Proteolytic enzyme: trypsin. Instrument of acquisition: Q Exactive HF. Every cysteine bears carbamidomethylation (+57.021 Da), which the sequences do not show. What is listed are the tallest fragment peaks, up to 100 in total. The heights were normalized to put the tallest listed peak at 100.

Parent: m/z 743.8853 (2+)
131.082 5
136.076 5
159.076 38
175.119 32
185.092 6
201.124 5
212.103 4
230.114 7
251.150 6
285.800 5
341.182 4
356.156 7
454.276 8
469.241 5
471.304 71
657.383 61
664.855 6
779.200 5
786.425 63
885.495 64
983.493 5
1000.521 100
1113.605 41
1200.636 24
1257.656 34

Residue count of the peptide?
Length: 14 residues.

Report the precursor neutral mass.
(m/z − 1.00728) × 2 = 1485.756 Da.

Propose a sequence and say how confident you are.
TGAGSLDVEWPAKR
Match confidence: 0.99

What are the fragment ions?
131.082: a2
159.076: b2
175.119: y1
201.124: internal-SL
212.103: b3-H2O
230.114: b3
356.156: b5-H2O
454.276: y4-NH3
469.241: b6-H2O
471.304: y4
657.383: y5
664.855: y12++
786.425: y6
885.495: y7
983.493: y8-NH3
1000.521: y8
1113.605: y9
1200.636: y10
1257.656: y11